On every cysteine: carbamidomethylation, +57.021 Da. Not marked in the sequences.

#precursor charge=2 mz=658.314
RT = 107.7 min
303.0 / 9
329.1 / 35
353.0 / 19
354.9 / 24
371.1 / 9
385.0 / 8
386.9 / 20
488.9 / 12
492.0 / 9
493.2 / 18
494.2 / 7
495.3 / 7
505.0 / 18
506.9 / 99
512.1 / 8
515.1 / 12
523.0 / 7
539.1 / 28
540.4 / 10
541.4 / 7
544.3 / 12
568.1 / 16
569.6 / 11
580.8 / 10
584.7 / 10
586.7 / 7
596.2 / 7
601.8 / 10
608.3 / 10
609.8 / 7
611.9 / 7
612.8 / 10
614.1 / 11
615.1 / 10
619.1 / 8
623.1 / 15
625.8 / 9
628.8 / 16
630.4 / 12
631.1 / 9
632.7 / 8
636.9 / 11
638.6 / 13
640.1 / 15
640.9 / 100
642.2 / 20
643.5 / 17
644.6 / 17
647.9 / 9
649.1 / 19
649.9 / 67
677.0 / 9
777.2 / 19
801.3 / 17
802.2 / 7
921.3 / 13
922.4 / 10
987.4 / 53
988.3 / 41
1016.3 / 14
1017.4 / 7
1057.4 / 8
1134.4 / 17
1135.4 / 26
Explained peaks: 329.1 (y2 +FY); 515.1 (y4 +SV); 777.2 (y6 +DF); 1016.3 (y9 +PAA); 539.1 (b6); 801.3 (b8 +DF); 987.4 (b10 +SV); 1134.4 (b11 +F); 649.1 (p-H2O++); 802.2 (b8 M+1); 988.3 (b10 M+1); 1017.4 (y9 M+1)
Peptide call: EGLPAADFSVFY
Match probability: 45%
Competing matches: something else (prob. 55%)

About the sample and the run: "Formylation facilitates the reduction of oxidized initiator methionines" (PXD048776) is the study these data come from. The sample was taken from Escherichia coli. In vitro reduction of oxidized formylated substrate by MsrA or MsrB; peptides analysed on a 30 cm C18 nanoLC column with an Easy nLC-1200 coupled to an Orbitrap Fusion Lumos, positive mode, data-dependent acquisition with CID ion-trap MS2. Experimental condition: method: C18 nanoLC, Orbitrap Fusion Lumos, positive mode, DDA CID. Protease used: trypsin. The fragmentation method was CID. The fragment scans are low resolution (about ±0.5 m/z).